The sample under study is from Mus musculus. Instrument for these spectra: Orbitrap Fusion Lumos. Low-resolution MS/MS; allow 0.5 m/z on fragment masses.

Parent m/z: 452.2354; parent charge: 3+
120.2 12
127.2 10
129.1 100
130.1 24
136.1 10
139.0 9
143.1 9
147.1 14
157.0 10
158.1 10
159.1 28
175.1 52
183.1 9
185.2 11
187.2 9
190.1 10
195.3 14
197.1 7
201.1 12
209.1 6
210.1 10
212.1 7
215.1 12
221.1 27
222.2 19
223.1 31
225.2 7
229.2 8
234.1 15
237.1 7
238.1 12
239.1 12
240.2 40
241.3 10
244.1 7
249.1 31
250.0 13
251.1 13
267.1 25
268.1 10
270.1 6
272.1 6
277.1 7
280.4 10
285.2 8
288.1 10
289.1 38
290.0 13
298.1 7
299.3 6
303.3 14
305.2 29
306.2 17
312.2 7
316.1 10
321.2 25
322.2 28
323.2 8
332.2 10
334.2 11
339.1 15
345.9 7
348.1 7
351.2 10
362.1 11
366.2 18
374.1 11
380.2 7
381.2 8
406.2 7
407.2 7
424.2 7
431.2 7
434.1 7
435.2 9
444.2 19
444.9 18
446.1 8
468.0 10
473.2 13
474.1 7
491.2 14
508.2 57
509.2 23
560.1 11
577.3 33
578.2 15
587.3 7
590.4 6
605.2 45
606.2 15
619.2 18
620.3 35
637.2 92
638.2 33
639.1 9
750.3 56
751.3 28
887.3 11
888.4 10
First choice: [Ammonia-loss]-QKVEHIEWFR
Confidence: 99%
Alternatives: none found
Formula: C64H91N17O16; Error: +1.0 ppm; Explained intensity: 43%; Cleavages seen: 7 of 9; Protein: Small ribosomal subunit protein mS31 (Mrps31, Q61733); Protein's organism: Mus musculus; Order not fixed by the main ion series: Q1-V3
Assignments:
175.1,y1
322.2,y2
508.2,y3
637.2,y4
750.3,y5
887.3,y6
444.2,y6++
339.1,b3
605.2,b5
303.3,b5++
424.2,b7++
157.0,y1-H2O
158.1,y1-NH3
491.2,y3-NH3
619.2,y4-H2O
620.3,y4-NH3
223.1,b2-NH3
321.2,b3-H2O
587.3,b5-H2O
212.1,a2
240.2,b2 or b6+++
159.1,imm W
509.2,y3 isotope
606.2,b5 isotope
638.2,y4 isotope
751.3,y5 isotope